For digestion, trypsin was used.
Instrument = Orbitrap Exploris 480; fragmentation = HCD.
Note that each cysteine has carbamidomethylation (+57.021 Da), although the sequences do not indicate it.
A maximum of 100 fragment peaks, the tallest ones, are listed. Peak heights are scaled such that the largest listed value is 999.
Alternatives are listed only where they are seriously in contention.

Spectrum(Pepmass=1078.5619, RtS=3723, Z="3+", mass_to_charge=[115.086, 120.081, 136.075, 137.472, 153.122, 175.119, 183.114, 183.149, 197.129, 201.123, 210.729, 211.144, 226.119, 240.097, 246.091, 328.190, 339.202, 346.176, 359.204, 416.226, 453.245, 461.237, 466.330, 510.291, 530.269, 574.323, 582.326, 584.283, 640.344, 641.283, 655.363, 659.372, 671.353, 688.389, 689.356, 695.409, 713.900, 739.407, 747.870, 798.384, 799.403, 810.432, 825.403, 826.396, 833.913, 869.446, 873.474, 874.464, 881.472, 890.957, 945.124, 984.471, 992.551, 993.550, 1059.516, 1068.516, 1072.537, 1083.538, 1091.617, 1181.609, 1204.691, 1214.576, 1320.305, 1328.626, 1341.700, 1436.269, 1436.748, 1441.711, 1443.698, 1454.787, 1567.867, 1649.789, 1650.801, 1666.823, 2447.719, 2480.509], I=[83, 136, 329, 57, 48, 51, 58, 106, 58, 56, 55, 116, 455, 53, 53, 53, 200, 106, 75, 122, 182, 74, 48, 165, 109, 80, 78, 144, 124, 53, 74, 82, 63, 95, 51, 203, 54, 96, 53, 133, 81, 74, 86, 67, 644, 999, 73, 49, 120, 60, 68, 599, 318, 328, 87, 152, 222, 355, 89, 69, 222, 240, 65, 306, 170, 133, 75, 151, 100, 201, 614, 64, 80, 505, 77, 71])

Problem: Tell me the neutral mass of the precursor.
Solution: Mass (neutral) 3232.664 Da, computed as (m/z − 1.00728) × 3.

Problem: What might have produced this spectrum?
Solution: VTYPIIADPNKEIIPQLNMVDPIENGPSR (confidence 99%)

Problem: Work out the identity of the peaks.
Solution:
136.075 → Y immonium
175.119 → y1
183.114 → b2-H2O
183.149 → int PI-CO
201.123 → b2
211.144 → int PI
226.119 → int PQ
246.091 → int NM
339.202 → int IPQ
346.176 → b3-H2O
359.204 → y3
416.226 → y4
453.245 → int PQLN
461.237 → b4
510.291 → int PIIAD
530.269 → y5
574.323 → b5
582.326 → int PNKEI
584.283 → int PQLNM
671.353 → b12^2
695.409 → int PNKEII
825.403 → y15-NH3^2
833.913 → y15^2
869.446 → y8
873.474 → b8
984.471 → y9
1083.538 → y10
1214.576 → y11
1328.626 → y12
1341.700 → b12
1441.711 → y13
1454.787 → b13
1567.867 → b14
1649.789 → y15-NH3
1650.801 → y15-NH3 M+1
1666.823 → y15

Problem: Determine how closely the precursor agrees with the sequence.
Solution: theoretical_mz=1078.5673; error=-5.0 ppm.

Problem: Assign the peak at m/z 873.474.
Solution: What appears at m/z 873.474 is b8, namely the first 8 residues (VTYPIIAD), charge 1+.

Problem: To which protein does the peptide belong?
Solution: Peroxiredoxin (DARMORV10_A05P21210.1, A0A816THT0, Brassica napus), residues 94 to 122; the same sequence is also encoded elsewhere (other genes: 1).